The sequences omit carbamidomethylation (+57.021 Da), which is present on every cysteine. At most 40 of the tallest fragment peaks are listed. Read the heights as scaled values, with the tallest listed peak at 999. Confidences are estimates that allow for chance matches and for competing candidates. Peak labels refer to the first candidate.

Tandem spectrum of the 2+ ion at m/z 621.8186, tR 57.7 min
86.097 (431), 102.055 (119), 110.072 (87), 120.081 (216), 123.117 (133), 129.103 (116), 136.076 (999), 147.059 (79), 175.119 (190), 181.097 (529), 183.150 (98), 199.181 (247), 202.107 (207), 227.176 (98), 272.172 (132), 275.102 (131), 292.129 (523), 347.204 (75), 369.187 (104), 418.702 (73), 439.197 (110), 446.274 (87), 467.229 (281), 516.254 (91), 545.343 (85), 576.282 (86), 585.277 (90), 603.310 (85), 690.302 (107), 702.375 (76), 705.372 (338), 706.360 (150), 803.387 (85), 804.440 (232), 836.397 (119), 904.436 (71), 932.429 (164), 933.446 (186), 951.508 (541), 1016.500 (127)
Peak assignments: 175.12 is y1+ | 347.20 is y3+ | 446.27 is y4+ | 545.34 is y5+ | 705.37 is y6+ | 804.44 is y7+ | 951.51 is y8+ | 292.13 is b2+ | 439.20 is b3+ | 275.10 is b2-NH3+ | 120.08 is imm(F) | 136.08 is imm(Y)
Peptide candidates: {"YQFVCVVATR": 0.99}
PTMs: only the fixed ones; Formula: C56H87N15O15S; Monoisotopic mass: 1241.6227 Da; Precursor mass error: -0.0 ppm; Cleavages seen: 7 of 9; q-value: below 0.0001; Taxon: Ectocarpus siliculosus; Neutral mass: 1241.623 Da

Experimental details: Species: Ectocarpus siliculosus. Sample details: strain: Ec32; material: histones from isolated nuclei; extract: acid-extracted histones, SDS-PAGE gel band, protease digest. Protein cleavage by trypsin. Spectra were recorded on Q Exactive HF-X using HCD fragmentation.